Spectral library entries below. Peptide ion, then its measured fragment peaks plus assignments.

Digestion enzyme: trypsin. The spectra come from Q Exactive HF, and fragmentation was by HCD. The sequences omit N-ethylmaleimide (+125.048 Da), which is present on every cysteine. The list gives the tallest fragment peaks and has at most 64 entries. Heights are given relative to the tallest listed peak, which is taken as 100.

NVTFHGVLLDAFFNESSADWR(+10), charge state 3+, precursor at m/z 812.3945
169.097 4
185.127 14 y1
186.124 27 a2
187.071 3 internal-DA
199.181 5 internal-LL-CO
201.124 4 internal-VT
213.160 4 internal-VL
214.119 15 b2
216.098 4 internal-NE-CO
226.082 5 internal-NE-H2O
227.175 6 internal-LL
228.134 7
229.118 6 internal-LD
244.093 8 internal-NE
245.093 4
262.119 11 internal-FN
267.149 6
300.155 5 internal-LDA
313.223 4
341.218 21
342.202 6 internal-LLD
353.182 5
370.204 4
371.207 100 y2
371.224 3
391.161 4 internal-FNE
454.302 20
486.233 9 y3
542.272 4
548.793 12 b10 2+
557.272 8 y4
567.387 7
584.312 6 b11 2+
599.293 6 b5
635.351 3
644.303 25 y5
655.356 3
656.313 8 b6
727.390 4 a7
731.335 59 y6
755.384 25 b7
842.366 7 y7-H2O
853.462 3
860.377 30 y7
868.468 25 b8
883.468 15
954.504 6
956.405 4 y8-H2O
957.395 11 y8-NH3
974.420 63 y8
981.552 11 b9
985.388 5
1096.579 28 b10
1104.464 15 y9-NH3
1121.489 41 y9
1139.619 3 a11
1167.616 46 b11
1251.532 5 y10-NH3
1268.555 9 y10
1286.691 6 a12
1314.685 22 b12
1454.618 4 y12
1461.749 4 b13
1462.759 4 b13 isotope
Match confidence: confident, 99%

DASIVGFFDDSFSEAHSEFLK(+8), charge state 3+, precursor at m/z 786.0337
169.061 4 b2-H2O
173.128 33 internal-SI-CO
177.102 24 internal-GF-CO
185.165 10 internal-IV-CO
187.071 52 b2
201.123 21 internal-SI
205.097 17 internal-GF
213.160 6 internal-IV
228.098 5
229.082 5
238.082 5
246.108 10 a3
254.150 7
256.092 100 b3-H2O
259.144 6
263.102 9 internal-FD
267.149 11
268.211 14 y2
274.103 94 b3
304.165 16 internal-VGF
341.182 25
352.165 6 internal-GFF
355.161 7
359.192 13 a4
369.177 74 b4-H2O
378.129 16 internal-FDD
387.187 32 b4
410.171 7 internal-FFD
415.279 17 y3
447.150 6
465.162 6 internal-FDDS
467.192 7 internal-GFFD
468.245 6 b5-H2O
486.255 8 b5
544.321 8 y4
566.261 5
582.219 6
631.354 35 y5
645.316 11 y11 2+
669.249 5
702.829 13 y12 2+
760.342 18 y13 2+
768.413 33 y6
788.320 7
824.872 7 y14-H2O 2+
833.877 36 y14 2+
839.450 31 y7
901.405 6
907.411 17 y15 2+
926.915 9 y16-H2O 2+
935.922 51 y16 2+
968.493 20 y8
976.452 5 y17-H2O 2+
985.456 33 y17 2+
1054.518 5
1055.525 57 y9
1202.595 30 y10
1240.490 5
1252.469 5
1289.625 32 y11
1404.653 25 y12
1519.679 36 y13
1666.748 16 y14
1716.721 5
Match confidence: confident, 99%

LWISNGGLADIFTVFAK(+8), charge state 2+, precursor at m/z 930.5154
129.102 17
130.065 8
132.081 6
136.076 21
141.102 34
147.076 4
155.127 6 y1
157.097 4
159.092 23 immonium W
171.113 5 internal-GL
175.119 8
183.149 5
185.165 4
186.087 4
187.086 13
187.108 4
187.144 4
201.123 12 internal-IS
205.097 8
211.144 4
215.139 6
226.164 6 y2
228.134 4 internal-GGL
229.119 4 internal-DI
242.150 4 internal-GLA
244.093 4
244.129 7
272.176 44 a2
300.171 100 b2
304.166 7
355.125 5
373.233 15 y3
387.204 4 internal-WIS
413.255 9 b3
433.208 4
472.301 5 y4
522.302 5
573.350 10 y5
593.340 6
672.411 9
711.339 6
720.416 13 y6
740.410 16
833.505 8 y7
839.478 9
948.528 11 y8
970.518 12
998.423 6
1019.567 24 y9
1085.546 24
1108.134 8
1132.654 7 y10
1184.614 10
1189.673 11 y11
1246.694 20 y12
1299.644 16
1360.735 15 y13
1410.672 5
1427.697 11
1430.745 6 y14-NH3
1447.768 43 y14
1543.822 4 y15-NH3
1556.741 7
1560.854 19 y15
Match confidence: confident, 99%

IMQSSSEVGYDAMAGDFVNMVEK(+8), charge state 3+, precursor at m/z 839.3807
175.090 10 internal-AM-CO
187.144 8
193.097 14 internal-GY-CO
201.123 10 internal-EV-CO
203.085 9 internal-AM
215.128 6
215.139 9
217.137 21 a2
221.092 12 internal-GY
229.118 7 internal-EV
230.077 6
244.093 9 internal-AGD
245.132 10 b2
246.091 7 internal-NM
260.106 34 internal-MQ
266.159 11 y2-H2O
279.098 11 internal-YD
284.170 14 y2
336.119 30 internal-GYD
345.159 9 internal-VNM
350.134 6 internal-YDA
370.688 23
373.190 23 b3
383.238 17 y3
407.156 6 internal-GYDA
425.276 7
431.236 9
435.188 13 internal-VGYD
460.222 7 b4
476.287 6
514.279 14 y4
524.345 12
589.371 10
593.367 6
607.382 10
628.322 40 y5
643.316 10
664.276 9
706.450 5
727.390 26 y6
735.311 5
740.369 52
745.318 8 b7-H2O
763.331 18 b7
844.387 8 b8-H2O
862.397 19 b8
870.454 8
874.459 24 y7
894.136 8
901.412 6 b9-H2O
903.516 6
910.473 9
919.419 16 b9
989.487 21 y8
1039.515 6
1045.505 7
1046.507 100 y9
1116.543 6
1117.544 72 y10
1197.511 11 b11
1248.586 21 y11
1268.545 16 b12
1319.623 8 y12
1434.649 8 y13
Match confidence: confident, 99%

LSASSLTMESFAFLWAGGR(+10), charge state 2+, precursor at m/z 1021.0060
147.113 5
155.070 6
159.077 5 internal-SA
159.092 8 immonium W
169.097 5
173.129 12 a2
183.113 12 b2-H2O
183.149 6
185.127 7 y1
187.144 5 internal-LT-CO
201.124 17 b2
204.087 5
215.139 7 internal-LT
227.175 5
228.098 6
228.134 5
242.149 8 y2
249.160 6
254.150 14 b3-H2O
261.158 6 internal-FL
270.145 8
272.160 5 b3
277.154 5
296.197 5
297.119 6
299.170 19 y3
315.130 6
341.182 9 b4-H2O
365.218 6
370.207 29 y4
400.221 5
410.204 18
428.214 17 b5-H2O
446.224 7 b5
511.252 9
523.288 7
529.263 8
531.315 5 a6
541.298 8 b6-H2O
556.287 33 y5
559.315 6 b6
624.336 5
642.345 8 b7-H2O
669.372 27 y6
773.386 5 b8-H2O
816.440 28 y7
887.476 34 y8
1002.536 7
1034.546 29 y9
1053.578 6
1120.580 6
1121.577 63 y10
1232.604 6 y11-H2O
1249.622 8
1250.621 68 y11
1380.656 6
1381.662 70 y12
1464.685 8 y13-H2O
1481.707 9
1482.708 100 y13
1595.794 27 y14
1665.899 7
1682.827 21 y15
1769.855 9 y16
Match confidence: confident, 99%